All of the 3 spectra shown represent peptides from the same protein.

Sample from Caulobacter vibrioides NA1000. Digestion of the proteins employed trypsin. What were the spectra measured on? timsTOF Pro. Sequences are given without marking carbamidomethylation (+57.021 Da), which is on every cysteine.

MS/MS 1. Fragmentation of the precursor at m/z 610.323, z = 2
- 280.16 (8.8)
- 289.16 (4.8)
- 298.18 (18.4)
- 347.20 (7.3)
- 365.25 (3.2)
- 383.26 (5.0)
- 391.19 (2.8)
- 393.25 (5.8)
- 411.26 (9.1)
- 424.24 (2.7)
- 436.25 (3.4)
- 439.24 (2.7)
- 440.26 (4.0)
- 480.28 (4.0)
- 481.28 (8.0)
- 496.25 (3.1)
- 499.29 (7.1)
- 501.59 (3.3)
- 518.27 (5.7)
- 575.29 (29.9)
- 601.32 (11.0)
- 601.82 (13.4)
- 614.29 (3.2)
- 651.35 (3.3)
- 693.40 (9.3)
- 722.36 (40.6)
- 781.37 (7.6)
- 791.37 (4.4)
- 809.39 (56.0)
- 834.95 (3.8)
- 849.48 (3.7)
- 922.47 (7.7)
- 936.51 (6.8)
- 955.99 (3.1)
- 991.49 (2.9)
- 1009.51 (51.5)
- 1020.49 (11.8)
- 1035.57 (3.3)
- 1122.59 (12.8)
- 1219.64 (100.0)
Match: PLSLSFGQTGGR
Probability correct: 99%
Other possibilities: none close
Ions assigned:
m/z 518.27: y5
m/z 575.29: y6 +G
m/z 722.36: y7 +F
m/z 809.39: y8 +S
m/z 922.47: y9 +L
m/z 1009.51: y10 +S
m/z 1122.59: y11 +L
m/z 298.18: b3 +PLS
m/z 411.26: b4 +L
m/z 791.37: y8-H2O
m/z 991.49: y10-H2O
m/z 496.25: y10-H2O++
m/z 280.16: b3-H2O
m/z 393.25: b4-H2O
m/z 480.28: b5-H2O
m/z 601.32: p-H2O++
m/z 601.82: p-NH3++
m/z 1219.64: p

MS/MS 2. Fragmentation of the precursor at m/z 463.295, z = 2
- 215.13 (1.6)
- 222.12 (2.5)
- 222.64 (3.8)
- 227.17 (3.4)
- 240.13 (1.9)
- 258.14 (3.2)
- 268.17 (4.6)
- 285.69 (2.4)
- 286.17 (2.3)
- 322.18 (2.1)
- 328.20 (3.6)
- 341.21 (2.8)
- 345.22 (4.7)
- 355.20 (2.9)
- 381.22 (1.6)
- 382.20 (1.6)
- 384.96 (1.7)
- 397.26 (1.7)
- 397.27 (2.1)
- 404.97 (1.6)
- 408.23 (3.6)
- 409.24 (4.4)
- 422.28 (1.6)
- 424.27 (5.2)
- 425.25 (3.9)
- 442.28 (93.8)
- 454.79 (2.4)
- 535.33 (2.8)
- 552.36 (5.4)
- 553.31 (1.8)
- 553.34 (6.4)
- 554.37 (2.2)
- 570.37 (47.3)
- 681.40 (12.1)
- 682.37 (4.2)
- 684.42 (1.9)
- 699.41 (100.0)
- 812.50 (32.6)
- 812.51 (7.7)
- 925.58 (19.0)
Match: ILEKPLGR
Probability correct: 99%
Other possibilities: none close
Ions assigned:
m/z 345.22: y3 +LGR
m/z 442.28: y4 +P
m/z 570.37: y5 +K
m/z 285.69: y5++
m/z 699.41: y6 +E
m/z 812.50: y7 +L
m/z 227.17: b2 +IL
m/z 328.20: y3-NH3
m/z 424.27: y4-H2O
m/z 425.25: y4-NH3
m/z 553.34: y5-NH3
m/z 681.40: y6-H2O
m/z 341.21: y6-H2O++
m/z 454.79: p-NH3++
m/z 925.58: p
m/z 240.13: int EK-H2O
m/z 258.14: int EK
m/z 268.17: int PLG

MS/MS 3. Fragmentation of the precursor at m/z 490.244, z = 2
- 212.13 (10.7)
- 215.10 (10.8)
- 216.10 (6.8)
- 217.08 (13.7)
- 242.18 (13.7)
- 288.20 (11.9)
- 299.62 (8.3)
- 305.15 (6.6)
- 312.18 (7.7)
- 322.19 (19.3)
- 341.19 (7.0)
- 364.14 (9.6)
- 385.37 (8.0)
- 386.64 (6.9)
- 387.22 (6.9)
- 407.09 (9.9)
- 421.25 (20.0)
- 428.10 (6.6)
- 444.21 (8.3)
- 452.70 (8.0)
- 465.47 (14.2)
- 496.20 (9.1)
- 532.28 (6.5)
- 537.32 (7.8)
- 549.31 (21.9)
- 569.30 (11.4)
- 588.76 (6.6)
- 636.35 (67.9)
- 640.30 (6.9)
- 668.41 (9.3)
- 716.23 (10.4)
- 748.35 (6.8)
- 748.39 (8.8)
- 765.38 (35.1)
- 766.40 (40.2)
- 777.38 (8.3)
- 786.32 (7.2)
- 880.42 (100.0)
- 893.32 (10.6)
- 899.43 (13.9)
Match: VDESQVFR
Probability correct: 99%
Other possibilities: none close
Ions assigned:
m/z 322.19: y2 +FR
m/z 421.25: y3 +V
m/z 549.31: y4 +Q
m/z 636.35: y5 +S
m/z 765.38: y6 +E
m/z 880.42: y7 +D
m/z 215.10: b2 +VD
m/z 532.28: y4-NH3
m/z 640.30: b6-H2O
m/z 216.10: int SQ
m/z 217.08: int ES
m/z 444.21: int ESQV

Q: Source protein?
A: Glucose-6-phosphate 1-dehydrogenase (zwf, A0A0H3C940).

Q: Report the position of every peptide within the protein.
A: ILEKPLGR (144-151), VDESQVFR (167-174), PLSLSFGQTGGR (403-414).

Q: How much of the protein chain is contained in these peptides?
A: Together they cover 28 out of 487 residues (6%).